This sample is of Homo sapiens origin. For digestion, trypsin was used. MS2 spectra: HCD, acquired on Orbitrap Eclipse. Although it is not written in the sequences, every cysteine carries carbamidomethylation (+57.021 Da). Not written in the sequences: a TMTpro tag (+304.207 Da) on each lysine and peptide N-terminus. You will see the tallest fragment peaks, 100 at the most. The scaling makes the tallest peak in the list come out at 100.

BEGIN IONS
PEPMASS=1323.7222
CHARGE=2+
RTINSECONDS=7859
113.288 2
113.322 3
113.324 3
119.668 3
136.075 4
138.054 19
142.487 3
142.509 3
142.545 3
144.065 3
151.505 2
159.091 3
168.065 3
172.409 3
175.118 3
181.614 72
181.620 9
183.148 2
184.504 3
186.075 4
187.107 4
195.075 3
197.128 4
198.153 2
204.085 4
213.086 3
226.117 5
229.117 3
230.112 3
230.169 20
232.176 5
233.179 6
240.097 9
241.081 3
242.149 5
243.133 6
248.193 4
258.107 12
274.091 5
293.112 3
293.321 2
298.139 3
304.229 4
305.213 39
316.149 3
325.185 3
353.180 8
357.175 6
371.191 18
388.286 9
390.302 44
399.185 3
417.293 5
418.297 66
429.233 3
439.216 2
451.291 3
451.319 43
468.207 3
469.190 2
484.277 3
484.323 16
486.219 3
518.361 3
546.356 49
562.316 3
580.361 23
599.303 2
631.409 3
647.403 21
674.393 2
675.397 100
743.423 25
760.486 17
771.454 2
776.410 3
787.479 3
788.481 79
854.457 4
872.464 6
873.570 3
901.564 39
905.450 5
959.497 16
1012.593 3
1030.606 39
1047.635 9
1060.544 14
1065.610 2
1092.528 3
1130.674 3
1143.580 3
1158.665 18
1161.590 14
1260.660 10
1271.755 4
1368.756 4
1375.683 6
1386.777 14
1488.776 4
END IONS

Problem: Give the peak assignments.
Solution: y1 (451.319), y2 (580.361), y3 (743.423), y4 (872.464), y5 (959.497), y6 (1060.544), y7 (1161.590), y8 (1260.660), y9 (1375.683), y10 (1488.776), b1 (418.297), b2 (546.356), b3 (675.397), b4 (788.481), b5 (901.564), b6 (1030.606), b7 (1158.665), b8 (1271.755), b9 (1386.777), y4-H2O (854.457), y7-H2O (1143.580), b4-NH3 (771.454), b6-H2O (1012.593), b9-H2O (1368.756), a1 (390.302), a2 (518.361), a3 (647.403), a4 (760.486), a5 (873.570), a7 (1130.674), internal-LD (229.117), internal-QE-CO (230.112), internal-QE-H2O (240.097), internal-QL (242.149), internal-EI (243.133), internal-QE (258.107), internal-EY (293.112), internal-DVT-H2O (298.139), internal-DVT (316.149), internal-QEI-H2O (353.180), internal-QLD (357.175), internal-QEI (371.191), internal-LDVT (429.233), internal-QEII (484.277), internal-EQLD (486.219), imm(Y) (136.075), intact tag (305.213)

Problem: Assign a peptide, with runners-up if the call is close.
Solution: IQEIIEQLDVTTSEYEK
Posterior probability: 0.99

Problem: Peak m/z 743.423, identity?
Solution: Ion y3 is the peak at m/z 743.423: the last 3 residues (YEK), charge 1+.

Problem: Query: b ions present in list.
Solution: b1, b2, b3, b4, b5, b6, b7, b8 and b9.

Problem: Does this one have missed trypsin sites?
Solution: It has none.